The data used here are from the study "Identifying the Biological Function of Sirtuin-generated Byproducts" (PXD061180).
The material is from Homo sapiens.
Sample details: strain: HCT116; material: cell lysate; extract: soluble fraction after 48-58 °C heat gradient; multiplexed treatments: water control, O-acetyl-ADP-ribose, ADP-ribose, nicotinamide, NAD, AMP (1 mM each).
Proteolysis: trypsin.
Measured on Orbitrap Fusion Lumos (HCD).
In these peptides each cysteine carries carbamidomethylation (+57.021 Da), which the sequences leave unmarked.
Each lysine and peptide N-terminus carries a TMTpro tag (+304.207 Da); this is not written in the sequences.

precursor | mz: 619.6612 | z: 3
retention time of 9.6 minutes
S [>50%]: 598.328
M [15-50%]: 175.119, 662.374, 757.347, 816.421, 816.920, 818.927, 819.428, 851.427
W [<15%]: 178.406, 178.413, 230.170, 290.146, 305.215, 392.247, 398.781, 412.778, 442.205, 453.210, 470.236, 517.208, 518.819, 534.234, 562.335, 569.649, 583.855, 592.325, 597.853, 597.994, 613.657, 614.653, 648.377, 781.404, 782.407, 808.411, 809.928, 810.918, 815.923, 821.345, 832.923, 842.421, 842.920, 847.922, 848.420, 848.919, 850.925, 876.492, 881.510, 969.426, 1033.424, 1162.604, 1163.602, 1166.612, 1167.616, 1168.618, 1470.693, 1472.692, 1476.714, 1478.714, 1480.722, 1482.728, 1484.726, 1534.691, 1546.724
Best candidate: SKPDSAEPM[Oxidation]DR (almost certain)
Modified residues: oxidation on M9; Formula: C65[13C]14H131N17[15N]4O27S; Precursor mass error: +1.2 ppm; Explained intensity: 46%; Bond coverage: 8 of 10; Protein: Hepatocyte growth factor receptor (MET, P08581); Position in protein: 349-359; Species: Homo sapiens; Precursor neutral mass: 1855.962 Da; Residues the ladder does not order: P3-D4, P8-M9
Fragment matches: 598.328 [parent-CH4SO³⁺] | 662.374 [b7²⁺] | 175.119 [y1] | 757.347 [y7-CH4SO] | 470.236 [y4-CH4SO] | 518.819 [b4²⁺] | 821.345 [y7] | 534.234 [y4] | 969.426 [y9-CH4SO] | 412.778 [b2²⁺] | 597.853 [b6²⁺] | 1033.424 [y9] | 613.657 [parent-H2O³⁺] | 392.247 [b1] | 305.215 [cleaved tag] | 290.146 [y2] | 562.335 [b5²⁺] | 832.923 [b10-H2O²⁺]